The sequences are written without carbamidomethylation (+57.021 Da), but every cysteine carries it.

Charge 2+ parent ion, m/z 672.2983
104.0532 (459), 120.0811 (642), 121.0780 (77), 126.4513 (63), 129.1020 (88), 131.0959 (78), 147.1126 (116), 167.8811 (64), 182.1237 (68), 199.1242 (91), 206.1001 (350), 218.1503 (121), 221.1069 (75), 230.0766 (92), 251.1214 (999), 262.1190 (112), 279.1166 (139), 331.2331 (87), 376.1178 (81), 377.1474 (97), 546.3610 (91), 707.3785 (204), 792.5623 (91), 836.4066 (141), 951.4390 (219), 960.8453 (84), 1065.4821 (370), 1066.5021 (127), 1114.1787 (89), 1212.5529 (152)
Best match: MFNDEFNDIAK
Estimated confidence: firm, 99%
Competing matches: nothing close
Chemical formula: C59H86N14O20S | Monoisotopic mass: 1342.5864 Da | Mass error: -3.2 ppm | Matched intensity: 74% | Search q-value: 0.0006 | Protein: GST C-terminal domain-containing protein (LOC112291309, A0A7I4ASA6) | Residues: 408-418 | Species: Physcomitrium patens
Fragment ions:
104.0532 459 imm M
120.0811 642 imm F
121.0780 77 ?
126.4513 63 ?
129.1020 88 y1-H2O+
131.0959 78 ?
147.1126 116 y1+
167.8811 64 ?
182.1237 68 ?
199.1242 91 ?
206.1001 350 ?
218.1503 121 y2+
221.1069 75 ?
230.0766 92 int. ND
251.1214 999 a2+
262.1190 112 int. FN
279.1166 139 b2+
331.2331 87 y3+
376.1178 81 ?
377.1474 97 int. FND
546.3610 91 ?
707.3785 204 y6+
792.5623 91 ?
836.4066 141 y7+
951.4390 219 y8+
960.8453 84 ?
1065.4821 370 y9+
1066.5021 127 ?
1114.1787 89 ?
1212.5529 152 y10+

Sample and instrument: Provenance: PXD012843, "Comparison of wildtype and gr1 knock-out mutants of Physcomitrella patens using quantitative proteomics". Sampled organism(s): Physcomitrium patens. Digest: trypsin. Fragment spectra were generated by HCD and measured on Q Exactive.